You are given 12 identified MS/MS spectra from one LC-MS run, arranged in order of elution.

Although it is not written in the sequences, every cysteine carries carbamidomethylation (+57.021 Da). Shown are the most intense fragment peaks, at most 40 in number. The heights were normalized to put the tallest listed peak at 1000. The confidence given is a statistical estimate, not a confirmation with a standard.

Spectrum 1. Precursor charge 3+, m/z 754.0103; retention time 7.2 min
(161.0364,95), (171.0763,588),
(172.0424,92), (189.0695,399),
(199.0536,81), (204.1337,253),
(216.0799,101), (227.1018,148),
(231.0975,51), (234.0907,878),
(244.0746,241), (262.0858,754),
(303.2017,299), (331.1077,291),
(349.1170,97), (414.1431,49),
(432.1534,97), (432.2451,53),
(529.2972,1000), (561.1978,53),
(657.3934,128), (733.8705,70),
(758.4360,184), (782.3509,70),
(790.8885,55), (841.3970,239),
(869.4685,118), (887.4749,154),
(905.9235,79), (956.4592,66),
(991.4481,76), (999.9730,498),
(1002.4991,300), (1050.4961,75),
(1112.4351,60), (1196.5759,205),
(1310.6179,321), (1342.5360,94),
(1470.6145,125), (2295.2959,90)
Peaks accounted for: 204.1337 -> y2, 227.1018 -> int(PE), 231.0975 -> int(TE), 234.0907 -> a2, 244.0746 -> b2-H2O, 262.0858 -> b2, 303.2017 -> y3, 331.1077 -> b3-H2O, 349.1170 -> b3, 432.1534 -> b4-H2O, 432.2451 -> y4, 529.2972 -> y5, 561.1978 -> b5-H2O, 657.3934 -> y6, 733.8705 -> y14^2, 758.4360 -> y7, 790.8885 -> y15^2, 841.3970 -> y16^2, 869.4685 -> y8-H2O, 887.4749 -> y8, 905.9235 -> y17^2, 956.4592 -> y18^2, 991.4481 -> y19-NH3^2, 999.9730 -> y19^2, 1002.4991 -> y9, 1050.4961 -> y20^2, 1196.5759 -> y11, 1310.6179 -> y12
Peptide: CTSTETNGVNGHDETKPEVGK
Match confidence: 99%
Competing matches: nothing close
Modified residues: only the fixed ones
Chemical formula: C90H146N28O38S
Mass error: +0.8 ppm
Share of listed intensity explained: 79%
Taxon: Sordaria macrospora
Measured neutral mass: 2259.009 Da

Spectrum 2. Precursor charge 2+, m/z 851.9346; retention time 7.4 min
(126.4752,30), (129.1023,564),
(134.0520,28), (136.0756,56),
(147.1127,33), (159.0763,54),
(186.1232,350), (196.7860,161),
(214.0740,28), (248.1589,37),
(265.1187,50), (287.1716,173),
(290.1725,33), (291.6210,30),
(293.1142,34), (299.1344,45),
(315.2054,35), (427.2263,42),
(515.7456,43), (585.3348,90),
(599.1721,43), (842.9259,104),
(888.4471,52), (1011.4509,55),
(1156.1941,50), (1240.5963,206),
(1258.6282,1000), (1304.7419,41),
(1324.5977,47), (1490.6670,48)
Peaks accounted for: 129.1023 -> y1-H2O, 147.1127 -> y1, 159.0763 -> b2, 186.1232 -> int(GK), 248.1589 -> y2, 287.1716 -> int(TGK), 299.1344 -> b4-H2O, 427.2263 -> b5-H2O, 585.3348 -> y5, 842.9259 -> precursor-H2O^2, 888.4471 -> y8, 1258.6282 -> y12
Peptide: SATGKPSSVSTDLSHTK
Match confidence: 90%
Competing matches: nothing close
Modified residues: none
Chemical formula: C70H119N21O28
Mass error: +0.8 ppm
Share of listed intensity explained: 71%
Taxon: Sordaria macrospora
Measured neutral mass: 1701.855 Da

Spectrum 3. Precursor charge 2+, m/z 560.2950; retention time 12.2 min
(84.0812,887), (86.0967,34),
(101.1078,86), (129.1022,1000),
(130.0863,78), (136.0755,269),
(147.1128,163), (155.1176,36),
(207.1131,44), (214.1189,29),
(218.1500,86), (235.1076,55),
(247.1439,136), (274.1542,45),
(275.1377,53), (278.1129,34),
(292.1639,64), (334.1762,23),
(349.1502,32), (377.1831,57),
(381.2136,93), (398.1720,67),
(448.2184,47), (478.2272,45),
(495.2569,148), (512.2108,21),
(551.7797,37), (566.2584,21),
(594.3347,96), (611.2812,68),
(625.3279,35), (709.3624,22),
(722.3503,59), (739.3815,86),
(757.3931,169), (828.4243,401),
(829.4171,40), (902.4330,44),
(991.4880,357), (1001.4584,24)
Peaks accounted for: 84.0812 -> imm K-NH3, 101.1078 -> a1, 129.1022 -> y1-H2O, 130.0863 -> y1-NH3, 136.0755 -> imm Y, 147.1128 -> y1, 207.1131 -> int(YA-CO), 214.1189 -> int(VN), 218.1500 -> y2, 235.1076 -> int(YA), 274.1542 -> b2-H2O, 275.1377 -> b2-NH3, 278.1129 -> int(NY), 292.1639 -> b2, 334.1762 -> int(AYV), 349.1502 -> int(NYA), 377.1831 -> int(YVN), 381.2136 -> y3, 398.1720 -> int(YAY), 448.2184 -> int(AYVN), 478.2272 -> y4-NH3, 495.2569 -> y4, 551.7797 -> precursor-NH3^2, 594.3347 -> y5, 625.3279 -> b5, 722.3503 -> b6-NH3, 739.3815 -> b6, 757.3931 -> y6, 828.4243 -> y7, 902.4330 -> b7, 991.4880 -> y8
Peptide: KYAYVNYAK
Match confidence: 99%
Competing matches: nothing close
Modified residues: none
Chemical formula: C54H78N12O14
Mass error: -0.5 ppm
Share of listed intensity explained: 92%
Taxon: Sordaria macrospora
Measured neutral mass: 1118.575 Da

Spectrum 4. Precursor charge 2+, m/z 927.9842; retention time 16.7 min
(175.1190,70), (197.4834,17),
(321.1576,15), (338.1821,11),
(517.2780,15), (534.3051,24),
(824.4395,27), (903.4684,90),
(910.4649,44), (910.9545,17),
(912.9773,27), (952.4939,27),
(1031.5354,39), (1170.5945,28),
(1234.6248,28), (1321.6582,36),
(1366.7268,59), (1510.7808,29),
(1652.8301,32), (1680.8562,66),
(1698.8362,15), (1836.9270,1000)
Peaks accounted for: 175.1190 -> y1, 321.1576 -> y2-NH3, 338.1821 -> y2, 517.2780 -> y4-NH3, 534.3051 -> y4, 824.4395 -> b8, 903.4684 -> y8, 952.4939 -> b9, 1031.5354 -> y9, 1170.5945 -> y10-NH3, 1234.6248 -> b12, 1321.6582 -> b13, 1366.7268 -> y12-NH3, 1510.7808 -> y14-NH3, 1680.8562 -> b16
Peptide: QAQGSPVRQPGQSPVYR
Match confidence: 90%
Competing matches: nothing close
Modified residues: none
Chemical formula: C79H127N27O25
Mass error: +2.3 ppm
Share of listed intensity explained: 33%
Taxon: Sordaria macrospora
Measured neutral mass: 1853.954 Da

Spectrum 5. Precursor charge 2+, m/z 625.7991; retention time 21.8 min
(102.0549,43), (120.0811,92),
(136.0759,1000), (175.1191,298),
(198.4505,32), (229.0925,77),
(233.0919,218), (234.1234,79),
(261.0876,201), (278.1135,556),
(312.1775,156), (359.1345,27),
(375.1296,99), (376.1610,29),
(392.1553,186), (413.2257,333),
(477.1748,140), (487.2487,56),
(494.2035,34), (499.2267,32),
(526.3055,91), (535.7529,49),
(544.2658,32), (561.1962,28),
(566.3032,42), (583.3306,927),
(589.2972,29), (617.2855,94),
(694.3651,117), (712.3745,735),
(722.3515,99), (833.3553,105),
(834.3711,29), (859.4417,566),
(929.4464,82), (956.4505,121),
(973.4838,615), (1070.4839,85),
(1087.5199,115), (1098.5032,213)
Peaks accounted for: 102.0549 -> imm E, 120.0811 -> imm F, 136.0759 -> imm Y, 175.1191 -> y1, 229.0925 -> int(NN), 261.0876 -> b2-NH3, 278.1135 -> b2, 312.1775 -> y2, 375.1296 -> b3-NH3, 376.1610 -> int(NNF), 392.1553 -> b3, 413.2257 -> y3, 487.2487 -> y8^2, 526.3055 -> y4, 535.7529 -> y9-NH3^2, 544.2658 -> y9^2, 566.3032 -> y5-NH3, 583.3306 -> y5, 617.2855 -> precursor-NH3^2, 694.3651 -> y6-H2O, 712.3745 -> y6, 859.4417 -> y7, 956.4505 -> y8-NH3, 973.4838 -> y8, 1087.5199 -> y9
Peptide: YNNFEGLTHR
Match confidence: 99%
Competing matches: nothing close
Modified residues: none
Chemical formula: C55H79N17O17
Mass error: -0.3 ppm
Share of listed intensity explained: 84%
Taxon: Sordaria macrospora
Measured neutral mass: 1249.584 Da

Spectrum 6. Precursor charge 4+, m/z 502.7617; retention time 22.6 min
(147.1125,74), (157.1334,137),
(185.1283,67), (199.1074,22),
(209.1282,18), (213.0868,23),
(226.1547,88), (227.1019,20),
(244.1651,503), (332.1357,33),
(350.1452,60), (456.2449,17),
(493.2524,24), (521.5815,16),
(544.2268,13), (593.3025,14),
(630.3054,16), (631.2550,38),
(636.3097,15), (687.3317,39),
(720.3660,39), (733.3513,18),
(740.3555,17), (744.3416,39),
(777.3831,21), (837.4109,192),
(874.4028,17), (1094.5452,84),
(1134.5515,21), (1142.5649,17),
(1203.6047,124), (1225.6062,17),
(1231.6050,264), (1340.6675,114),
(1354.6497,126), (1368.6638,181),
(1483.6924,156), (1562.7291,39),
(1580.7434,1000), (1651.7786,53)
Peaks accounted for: 147.1125 -> y1, 157.1334 -> a2, 185.1283 -> b2, 226.1547 -> y2-H2O, 244.1651 -> y2, 350.1452 -> int(HPD), 456.2449 -> y4, 593.3025 -> y5
Peptide: LAPEERPLDISGHHPDPK
Match confidence: 90%
Competing matches: nothing close
Modified residues: none
Chemical formula: C88H138N26O28
Mass error: +0.2 ppm
Share of listed intensity explained: 25%
Taxon: Sordaria macrospora
Measured neutral mass: 2007.018 Da

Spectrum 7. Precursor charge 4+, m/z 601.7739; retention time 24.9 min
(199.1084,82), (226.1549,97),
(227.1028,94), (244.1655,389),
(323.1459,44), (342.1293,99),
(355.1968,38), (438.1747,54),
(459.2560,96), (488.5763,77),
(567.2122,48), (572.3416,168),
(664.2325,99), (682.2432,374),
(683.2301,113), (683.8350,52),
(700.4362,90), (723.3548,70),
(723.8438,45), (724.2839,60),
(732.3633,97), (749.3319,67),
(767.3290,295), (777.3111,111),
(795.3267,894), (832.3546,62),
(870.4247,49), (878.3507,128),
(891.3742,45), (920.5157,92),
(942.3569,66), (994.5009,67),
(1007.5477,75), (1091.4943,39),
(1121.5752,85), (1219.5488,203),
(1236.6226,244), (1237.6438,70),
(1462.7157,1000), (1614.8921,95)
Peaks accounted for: 199.1084 -> int(PE-CO), 226.1549 -> y2-H2O, 227.1028 -> int(PE), 244.1655 -> y2, 323.1459 -> b4, 342.1293 -> int(PED), 355.1968 -> y3-NH3, 438.1747 -> b5, 459.2560 -> y4, 567.2122 -> b6, 572.3416 -> y5, 664.2325 -> b7-H2O, 682.2432 -> b7, 700.4362 -> y6, 723.3548 -> y13-NH3^2, 767.3290 -> a8, 777.3111 -> b8-H2O, 795.3267 -> b8, 920.5157 -> y8, 942.3569 -> b9, 1007.5477 -> y9, 1236.6226 -> y11, 1462.7157 -> y13
Peptide: AGGHDEDLM[Oxidation]PEDNSGYKLSQPK
Match confidence: 99%
Competing matches: nothing close
Modified residues: oxidation on M9
Chemical formula: C100H154N28O39S
Mass error: +0.7 ppm
Share of listed intensity explained: 77%
Taxon: Sordaria macrospora
Measured neutral mass: 2403.066 Da

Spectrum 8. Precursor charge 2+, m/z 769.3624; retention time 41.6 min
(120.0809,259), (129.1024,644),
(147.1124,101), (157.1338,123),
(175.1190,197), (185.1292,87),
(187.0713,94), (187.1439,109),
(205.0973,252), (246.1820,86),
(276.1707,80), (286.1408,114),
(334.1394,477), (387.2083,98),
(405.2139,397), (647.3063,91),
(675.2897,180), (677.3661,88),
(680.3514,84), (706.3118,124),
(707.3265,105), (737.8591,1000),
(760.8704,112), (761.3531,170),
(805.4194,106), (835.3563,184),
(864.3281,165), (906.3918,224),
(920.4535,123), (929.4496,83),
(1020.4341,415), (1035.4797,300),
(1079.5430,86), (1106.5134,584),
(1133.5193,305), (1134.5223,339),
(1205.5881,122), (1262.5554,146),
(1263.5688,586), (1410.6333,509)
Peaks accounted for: 120.0809 -> imm F, 175.1190 -> y1, 276.1707 -> b2, 405.2139 -> b3, 706.3118 -> y5, 835.3563 -> y6, 906.3918 -> y7, 1020.4341 -> y8, 1133.5193 -> b9, 1134.5223 -> b9 13C, 1262.5554 -> y10
Peptide: KFEINAEWDTER
Match confidence: 90%
Competing matches: nothing close
Modified residues: none
Chemical formula: C68H100N18O23
Mass error: -6.9 ppm
Share of listed intensity explained: 29%
Taxon: Sordaria macrospora
Measured neutral mass: 1536.710 Da

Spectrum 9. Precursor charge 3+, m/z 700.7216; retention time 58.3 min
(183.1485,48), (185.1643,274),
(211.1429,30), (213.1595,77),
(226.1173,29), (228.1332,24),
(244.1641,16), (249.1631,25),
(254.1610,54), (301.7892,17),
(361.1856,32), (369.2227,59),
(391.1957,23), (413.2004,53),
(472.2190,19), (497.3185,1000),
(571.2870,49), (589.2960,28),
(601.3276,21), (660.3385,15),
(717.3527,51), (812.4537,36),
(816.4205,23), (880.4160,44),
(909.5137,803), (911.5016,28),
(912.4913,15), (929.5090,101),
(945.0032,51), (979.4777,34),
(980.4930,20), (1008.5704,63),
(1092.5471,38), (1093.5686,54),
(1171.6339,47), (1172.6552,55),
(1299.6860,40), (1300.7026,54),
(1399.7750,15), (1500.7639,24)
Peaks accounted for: 183.1485 -> int(PL-CO), 185.1643 -> a2, 211.1429 -> int(PL), 213.1595 -> b2, 226.1173 -> int(GPA), 228.1332 -> int(VQ), 244.1641 -> y2, 249.1631 -> y4^2, 254.1610 -> int(PR), 391.1957 -> int(VQY), 413.2004 -> int(PLSD), 497.3185 -> y4, 601.3276 -> b6, 812.4537 -> y7, 909.5137 -> y8, 911.5016 -> b9-H2O, 912.4913 -> b9-NH3, 929.5090 -> b9, 1008.5704 -> y9, 1092.5471 -> b10, 1171.6339 -> y10, 1299.6860 -> y11
Peptide: IVGPAYTVQYVPLSDPRPK
Match confidence: 99%
Competing matches: nothing close
Modified residues: none
Chemical formula: C98H154N24O27
Mass error: +0.7 ppm
Share of listed intensity explained: 82%
Taxon: Sordaria macrospora
Measured neutral mass: 2099.143 Da

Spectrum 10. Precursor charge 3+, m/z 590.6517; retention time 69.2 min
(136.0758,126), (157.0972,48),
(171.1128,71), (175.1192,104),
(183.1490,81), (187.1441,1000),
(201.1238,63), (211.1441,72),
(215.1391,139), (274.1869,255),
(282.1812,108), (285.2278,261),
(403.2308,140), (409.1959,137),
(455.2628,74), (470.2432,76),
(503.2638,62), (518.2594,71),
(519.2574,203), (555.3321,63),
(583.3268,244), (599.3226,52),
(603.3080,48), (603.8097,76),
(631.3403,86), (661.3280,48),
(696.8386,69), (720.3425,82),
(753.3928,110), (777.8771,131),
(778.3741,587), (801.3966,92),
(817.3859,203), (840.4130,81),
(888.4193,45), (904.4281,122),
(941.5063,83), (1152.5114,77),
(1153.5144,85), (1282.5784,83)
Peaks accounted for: 171.1128 -> b2, 409.1959 -> y7^2, 455.2628 -> y4-CH4SO, 519.2574 -> y4, 555.3321 -> a6, 583.3268 -> b6, 720.3425 -> y6, 753.3928 -> y7-CH4SO, 817.3859 -> y7, 904.4281 -> y8
Peptide: AVPLAMGLISPSNPQM[Oxidation]K
Match confidence: 90%
Competing matches: nothing close
Modified residues: oxidation on M16
Chemical formula: C77H132N20O23S2
Mass error: +6.6 ppm
Share of listed intensity explained: 24%
Taxon: Sordaria macrospora
Measured neutral mass: 1768.933 Da

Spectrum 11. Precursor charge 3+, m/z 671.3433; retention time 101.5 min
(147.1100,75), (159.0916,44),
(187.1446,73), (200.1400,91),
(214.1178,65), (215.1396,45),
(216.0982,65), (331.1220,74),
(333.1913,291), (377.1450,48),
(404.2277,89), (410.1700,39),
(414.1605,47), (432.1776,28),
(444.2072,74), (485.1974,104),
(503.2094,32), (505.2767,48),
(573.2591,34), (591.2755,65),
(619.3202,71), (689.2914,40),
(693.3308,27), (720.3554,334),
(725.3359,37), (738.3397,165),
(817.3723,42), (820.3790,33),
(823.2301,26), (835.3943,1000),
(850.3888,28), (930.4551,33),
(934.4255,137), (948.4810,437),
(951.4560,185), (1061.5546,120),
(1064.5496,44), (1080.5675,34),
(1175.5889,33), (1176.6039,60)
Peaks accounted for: 147.1100 -> y1, 159.0916 -> imm W, 187.1446 -> a2, 214.1178 -> int(VN), 215.1396 -> b2, 216.0982 -> int(TN), 331.1220 -> int(TND), 333.1913 -> y2, 377.1450 -> int(NDF), 404.2277 -> y3, 410.1700 -> int(DFF), 444.2072 -> b4, 505.2767 -> y4, 573.2591 -> b5-H2O, 591.2755 -> b5, 619.3202 -> y5, 720.3554 -> y6, 738.3397 -> b6, 817.3723 -> y7-H2O, 820.3790 -> b7-NH3, 835.3943 -> y7, 930.4551 -> y8-H2O, 934.4255 -> b8-NH3, 948.4810 -> y8, 951.4560 -> b8, 1061.5546 -> y9, 1064.5496 -> b9, 1175.5889 -> y10
Peptide: LTNDFFVNLLDTNTAWK
Match confidence: 99%
Competing matches: nothing close
Modified residues: none
Chemical formula: C93H138N22O28
Mass error: +1.5 ppm
Share of listed intensity explained: 87%
Taxon: Sordaria macrospora
Measured neutral mass: 2011.008 Da

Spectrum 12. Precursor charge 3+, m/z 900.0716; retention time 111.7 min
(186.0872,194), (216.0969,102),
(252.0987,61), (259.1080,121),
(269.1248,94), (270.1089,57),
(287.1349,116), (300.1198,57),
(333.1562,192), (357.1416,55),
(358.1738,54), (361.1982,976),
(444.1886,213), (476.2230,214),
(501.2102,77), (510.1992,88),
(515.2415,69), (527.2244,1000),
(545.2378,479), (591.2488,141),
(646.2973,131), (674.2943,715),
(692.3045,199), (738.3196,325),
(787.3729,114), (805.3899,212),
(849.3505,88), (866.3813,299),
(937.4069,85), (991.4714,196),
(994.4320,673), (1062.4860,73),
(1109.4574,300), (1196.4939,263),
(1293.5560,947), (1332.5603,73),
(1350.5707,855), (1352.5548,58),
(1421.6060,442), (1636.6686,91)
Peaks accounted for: 186.0872 -> int(GQ), 216.0969 -> int(SQ), 259.1080 -> b2, 269.1248 -> int(GQT-H2O), 287.1349 -> int(GQT), 300.1198 -> int(PSD), 333.1562 -> int(FGQ), 357.1416 -> int(GPSD), 358.1738 -> int(ASQA), 361.1982 -> y2, 444.1886 -> b4, 476.2230 -> y3, 527.2244 -> b5-H2O, 545.2378 -> b5, 591.2488 -> y4, 674.2943 -> b6-H2O, 692.3045 -> b6, 738.3196 -> y5, 787.3729 -> b7-H2O, 805.3899 -> b7, 849.3505 -> y6-NH3, 866.3813 -> y6, 937.4069 -> y7, 991.4714 -> b8, 994.4320 -> y8, 1062.4860 -> b9, 1109.4574 -> y9, 1196.4939 -> y10, 1293.5560 -> y11, 1332.5603 -> y12-H2O, 1350.5707 -> y12, 1421.6060 -> y13, 1636.6686 -> y15
Peptide: [Gln->pyro-Glu]-QFGQTFIWASQAGPSDGAQFDDWR
Match confidence: 99%
Competing matches: nothing close
Modified residues: cyclisation to pyroglutamate on the N-terminus
Chemical formula: C123H164N32O38
Mass error: +1.7 ppm
Share of listed intensity explained: 95%
Taxon: Sordaria macrospora
Measured neutral mass: 2697.193 Da

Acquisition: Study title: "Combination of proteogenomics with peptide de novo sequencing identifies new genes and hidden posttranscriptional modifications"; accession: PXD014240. Source organism: Sordaria macrospora. Recorded for this sample: strain: R19027 (wild type); genotype: wild type; genome: PRJNA391581; material: mycelium; time: 7 days; medium: BMM liquid medium; method: trypsin digestion, pH 8. The proteins were cleaved with trypsin.